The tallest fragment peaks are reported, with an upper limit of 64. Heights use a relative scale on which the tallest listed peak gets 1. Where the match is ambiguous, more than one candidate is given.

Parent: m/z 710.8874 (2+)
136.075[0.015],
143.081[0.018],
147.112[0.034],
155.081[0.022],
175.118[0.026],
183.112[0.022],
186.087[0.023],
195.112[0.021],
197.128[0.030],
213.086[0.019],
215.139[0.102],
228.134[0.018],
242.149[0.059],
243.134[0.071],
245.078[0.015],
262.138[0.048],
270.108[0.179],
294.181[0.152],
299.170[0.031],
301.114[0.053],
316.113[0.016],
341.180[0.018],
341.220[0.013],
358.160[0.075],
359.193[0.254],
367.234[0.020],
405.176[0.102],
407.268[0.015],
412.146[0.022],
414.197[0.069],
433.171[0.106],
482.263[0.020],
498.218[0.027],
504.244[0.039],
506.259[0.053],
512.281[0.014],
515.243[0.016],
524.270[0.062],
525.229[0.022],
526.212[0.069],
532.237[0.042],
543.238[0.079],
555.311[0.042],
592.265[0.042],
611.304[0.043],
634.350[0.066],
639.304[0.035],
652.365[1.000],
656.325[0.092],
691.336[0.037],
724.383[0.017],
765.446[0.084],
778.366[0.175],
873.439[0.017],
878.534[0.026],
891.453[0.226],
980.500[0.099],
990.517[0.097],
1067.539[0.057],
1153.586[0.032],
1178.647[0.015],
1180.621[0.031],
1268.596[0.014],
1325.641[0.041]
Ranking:
1) IEDANLIPPVPDK [0.99]
Molecular formula: C64H105N15O21
Precursor mass error: -0.5 ppm
Matched intensity: 60%
Backbone bonds with an ion: 9 of 12
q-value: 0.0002
Observed mass: 1419.760 Da
Order not fixed by the main ion series: I1-E2, A4-N5, P9-V10
Identified fragments: 147.11 = y1, 186.09 = int. AN, 195.11 = int. PP, 197.13 = int. PV, 213.09 = int. PD, 215.14 = a2, 228.13 = int. NL, 243.13 = b2, 245.08 = int. ED, 262.14 = y2, 294.18 = int. PPV, 299.17 = int. ANL, 301.11 = int. DAN, 316.11 = int. EDA, 341.18 = y3-H2O, 341.22 = int. NLI, 358.16 = b3, 359.19 = y3, 414.20 = int. DANL, 506.26 = int. PPVPD, 515.24 = a5, 525.23 = b5-H2O, 526.21 = b5-NH3, 543.24 = b5, 555.31 = y5, 634.35 = y6-H2O, 639.30 = b6-NH3, 652.37 = y6, 656.33 = b6, 765.45 = y7, 878.53 = y8, 1178.65 = y11

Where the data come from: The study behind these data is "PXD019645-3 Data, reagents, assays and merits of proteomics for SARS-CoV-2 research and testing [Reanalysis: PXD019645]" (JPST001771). Sample conditions: material: cells. The proteins were cleaved with trypsin. The peptides were measured on Orbitrap Fusion Lumos.